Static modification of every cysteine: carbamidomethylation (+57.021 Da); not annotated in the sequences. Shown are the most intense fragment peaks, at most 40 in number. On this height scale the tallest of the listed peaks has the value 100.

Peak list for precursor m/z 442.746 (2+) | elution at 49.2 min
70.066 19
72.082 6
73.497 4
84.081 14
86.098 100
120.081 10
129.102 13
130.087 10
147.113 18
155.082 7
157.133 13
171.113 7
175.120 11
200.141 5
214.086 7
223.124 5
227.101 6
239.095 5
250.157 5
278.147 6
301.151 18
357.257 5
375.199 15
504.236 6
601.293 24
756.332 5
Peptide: IGIPEAER (prob. 99%)
Mods: none
Formula: C38H65N11O13
Share of listed intensity explained: 60%
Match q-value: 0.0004
Protein's organism: Streptococcus pneumoniae
Assignments: 70.066 (Imm-P), 86.098 (Imm-L/I), 171.113 (b2), 175.120 (y1), 227.101 (int(PE)), 301.151 (y5++), 375.199 (y3), 504.236 (y4), 601.293 (y5)

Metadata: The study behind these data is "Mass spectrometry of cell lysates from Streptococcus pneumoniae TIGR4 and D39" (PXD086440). Species listed for the study: Streptococcus pneumoniae TIGR4 and Streptococcus pneumoniae D39. Sample conditions: strain: TIGR4; genotype: wild type; material: cell lysate; extract: size-exclusion fractions 4-5, >10 kDa, SDS-PAGE band. The sample was digested using trypsin. MS instrument: Q Exactive HF.